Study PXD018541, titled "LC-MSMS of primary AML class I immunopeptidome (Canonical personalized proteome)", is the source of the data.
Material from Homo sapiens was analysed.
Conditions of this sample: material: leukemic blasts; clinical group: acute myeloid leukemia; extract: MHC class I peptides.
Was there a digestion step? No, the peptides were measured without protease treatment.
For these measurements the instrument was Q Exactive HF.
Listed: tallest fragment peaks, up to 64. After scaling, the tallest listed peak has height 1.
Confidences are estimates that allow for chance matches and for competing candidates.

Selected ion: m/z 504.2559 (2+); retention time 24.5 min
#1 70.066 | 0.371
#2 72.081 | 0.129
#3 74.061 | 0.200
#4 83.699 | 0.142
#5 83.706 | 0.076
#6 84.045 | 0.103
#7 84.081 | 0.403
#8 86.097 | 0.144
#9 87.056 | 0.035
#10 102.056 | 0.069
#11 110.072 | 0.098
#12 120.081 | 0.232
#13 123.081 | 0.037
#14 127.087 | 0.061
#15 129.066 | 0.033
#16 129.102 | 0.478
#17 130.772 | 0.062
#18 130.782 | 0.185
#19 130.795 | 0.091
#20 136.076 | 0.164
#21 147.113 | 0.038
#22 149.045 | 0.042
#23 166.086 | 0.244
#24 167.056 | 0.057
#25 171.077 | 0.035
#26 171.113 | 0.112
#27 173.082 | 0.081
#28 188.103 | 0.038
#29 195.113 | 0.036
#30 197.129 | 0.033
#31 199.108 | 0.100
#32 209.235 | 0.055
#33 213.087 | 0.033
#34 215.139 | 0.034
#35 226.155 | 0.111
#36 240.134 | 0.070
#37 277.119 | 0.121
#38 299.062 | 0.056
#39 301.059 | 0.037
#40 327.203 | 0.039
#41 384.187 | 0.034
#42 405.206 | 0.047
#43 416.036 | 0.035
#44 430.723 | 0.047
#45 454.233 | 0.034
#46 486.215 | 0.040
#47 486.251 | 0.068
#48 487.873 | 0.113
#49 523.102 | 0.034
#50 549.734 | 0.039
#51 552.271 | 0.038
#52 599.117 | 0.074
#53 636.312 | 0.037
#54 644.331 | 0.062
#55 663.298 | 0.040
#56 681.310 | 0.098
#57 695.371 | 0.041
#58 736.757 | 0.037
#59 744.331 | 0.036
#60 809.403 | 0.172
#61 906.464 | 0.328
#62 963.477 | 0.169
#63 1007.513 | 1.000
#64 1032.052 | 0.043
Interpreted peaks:
P immonium 70.066
a1+ 74.061
E-H2O immonium 84.045
K-NH3 immonium 84.081
E immonium 102.056
F immonium 120.081
y1+ 166.086
a2+ 171.113
b2+ 199.108
y2-H2O+ 277.119
b3+ 327.203
y6++ 405.206
y4+ 552.271
y5-H2O+ 663.298
y5+ 681.310
b6-H2O+ 695.371
y6+ 809.403
y7+ 906.464
Possible identities:
* TPKEKEEF	0.99
Theoretical neutral mass: 1006.4971 Da
Error: +0.1 ppm
Bond coverage: 5 of 7
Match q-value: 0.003